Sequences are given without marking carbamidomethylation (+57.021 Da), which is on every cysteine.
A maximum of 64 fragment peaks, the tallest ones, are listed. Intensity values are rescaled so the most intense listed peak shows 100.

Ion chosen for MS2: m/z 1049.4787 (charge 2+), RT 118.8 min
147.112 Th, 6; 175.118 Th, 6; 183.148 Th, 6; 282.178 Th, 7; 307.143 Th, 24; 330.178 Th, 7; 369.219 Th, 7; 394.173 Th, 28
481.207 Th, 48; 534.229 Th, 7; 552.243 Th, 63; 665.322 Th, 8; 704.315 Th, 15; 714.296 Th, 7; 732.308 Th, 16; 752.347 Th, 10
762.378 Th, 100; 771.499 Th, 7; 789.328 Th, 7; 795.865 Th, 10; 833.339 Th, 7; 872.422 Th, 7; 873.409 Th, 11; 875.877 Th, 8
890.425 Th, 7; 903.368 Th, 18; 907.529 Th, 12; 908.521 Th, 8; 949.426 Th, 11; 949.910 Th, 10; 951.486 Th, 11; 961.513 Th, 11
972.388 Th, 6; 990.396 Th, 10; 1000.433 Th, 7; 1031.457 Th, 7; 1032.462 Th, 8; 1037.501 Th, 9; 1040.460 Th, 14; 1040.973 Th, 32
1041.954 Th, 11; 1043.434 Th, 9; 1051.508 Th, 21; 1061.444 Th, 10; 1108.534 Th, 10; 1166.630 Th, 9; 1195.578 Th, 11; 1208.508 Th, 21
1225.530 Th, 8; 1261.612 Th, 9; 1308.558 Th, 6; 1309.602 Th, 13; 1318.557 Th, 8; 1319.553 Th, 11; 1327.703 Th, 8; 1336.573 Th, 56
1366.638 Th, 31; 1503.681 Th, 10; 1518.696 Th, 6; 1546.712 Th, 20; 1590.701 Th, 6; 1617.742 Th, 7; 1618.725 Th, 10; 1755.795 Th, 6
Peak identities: 147.112 [y1], 307.143 [y2], 394.173 [y3], 481.207 [y4], 552.243 [y5], 665.322 [y6], 762.378 [y7], 890.425 [y8], 1037.501 [y9], 1108.534 [y10], 1195.578 [y11], 1309.602 [y12], 1366.638 [y13], 1503.681 [y14], 752.347 [y14^2+], 1590.701 [y15], 795.865 [y15^2+], 875.877 [y16^2+], 949.426 [y17^2+], 732.308 [b6], 789.328 [b7], 903.368 [b8], 990.396 [b9], 1061.444 [b10], 1208.508 [b11], 1336.573 [b12], 1546.712 [b14], 1617.742 [b15], 534.229 [y5-H2O], 872.422 [y8-H2O], 873.409 [y8-NH3], 330.178 [b3-H2O], 714.296 [b6-H2O], 972.388 [b9-H2O], 1043.434 [b10-H2O], 1318.557 [b12-H2O], 1319.553 [b12-NH3], 704.315 [a6], 1040.460 [precursor-H2O^2+], 1040.973 [precursor-NH3^2+], 282.178 [internal PIA]
Assignment: VTFCSHGNSAFQPIASSCK
How sure: firm, 99%
Alternative assignments: nothing close
Mass error: +1.0 ppm; Backbone bonds with an ion: 17 of 18; Source protein: YEATS domain-containing protein 2 (YEATS2, Q9ULM3); Residues: 417-435; Protein's organism: Homo sapiens; Measured neutral mass: 2096.943 Da

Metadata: The specimen is from Homo sapiens. Sample conditions: strain: K562; treatment: none (nuclear proteome); extract: nuclear extract, FASP digest; method: label-free, SAX fractionation; fraction: SAX pH 11. Proteins were digested with trypsin. How were the ions fragmented? By HCD.